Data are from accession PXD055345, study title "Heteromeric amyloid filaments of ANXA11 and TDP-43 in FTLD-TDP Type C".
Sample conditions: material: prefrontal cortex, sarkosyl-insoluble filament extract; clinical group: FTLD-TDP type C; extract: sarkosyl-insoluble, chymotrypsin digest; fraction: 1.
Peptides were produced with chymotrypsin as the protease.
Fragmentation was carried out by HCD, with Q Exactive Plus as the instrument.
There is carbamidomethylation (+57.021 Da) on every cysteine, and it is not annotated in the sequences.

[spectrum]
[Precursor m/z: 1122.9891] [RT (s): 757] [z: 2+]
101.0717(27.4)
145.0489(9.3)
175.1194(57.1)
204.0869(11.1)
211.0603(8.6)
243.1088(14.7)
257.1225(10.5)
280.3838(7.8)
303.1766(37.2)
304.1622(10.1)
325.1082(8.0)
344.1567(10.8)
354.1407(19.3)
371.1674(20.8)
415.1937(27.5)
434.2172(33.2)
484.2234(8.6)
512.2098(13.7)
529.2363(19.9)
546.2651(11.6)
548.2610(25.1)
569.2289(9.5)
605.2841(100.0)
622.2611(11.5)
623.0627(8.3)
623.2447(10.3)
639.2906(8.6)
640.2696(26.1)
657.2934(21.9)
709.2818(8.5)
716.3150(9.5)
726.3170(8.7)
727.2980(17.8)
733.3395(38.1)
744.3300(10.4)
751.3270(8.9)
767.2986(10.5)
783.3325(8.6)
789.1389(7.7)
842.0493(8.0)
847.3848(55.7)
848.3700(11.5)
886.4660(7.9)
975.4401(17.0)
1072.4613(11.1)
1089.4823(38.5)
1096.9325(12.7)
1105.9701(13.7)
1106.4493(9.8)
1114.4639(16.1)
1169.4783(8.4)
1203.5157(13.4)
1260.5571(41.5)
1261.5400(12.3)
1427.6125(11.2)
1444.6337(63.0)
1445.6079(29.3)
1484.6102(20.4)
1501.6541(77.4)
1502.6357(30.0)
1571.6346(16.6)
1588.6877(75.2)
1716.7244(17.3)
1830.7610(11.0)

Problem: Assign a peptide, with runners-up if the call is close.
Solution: ASQQNQSGPSGNNQNQGNMQR, confident

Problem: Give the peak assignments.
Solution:
- imm. Q, 101.0717
- y1, 175.1194
- QN internal, 243.1088
- QQ internal, 257.1225
- y2, 303.1766
- SQQ internal, 344.1567
- QQN internal, 371.1674
- b4, 415.1937
- y3, 434.2172
- b5-NH3, 512.2098
- b5, 529.2363
- y4, 548.2610
- y5, 605.2841
- y11-NH3++, 622.2611
- b6-H2O, 639.2906
- b6-NH3, 640.2696
- b6, 657.2934
- y6-NH3, 716.3150
- b7-H2O, 726.3170
- b7-NH3, 727.2980
- y6, 733.3395
- b7, 744.3300
- y14++, 751.3270
- b8-H2O, 783.3325
- y7, 847.3848
- y8, 975.4401
- y9-NH3, 1072.4613
- y9, 1089.4823
- y10, 1203.5157
- y11, 1260.5571
- y13-NH3, 1427.6125
- y13, 1444.6337
- y14, 1501.6541
- y15, 1588.6877

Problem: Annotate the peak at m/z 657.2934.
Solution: The identity of the m/z 657.2934 peak is b6: the first 6 residues (ASQQNQ), charge 1+.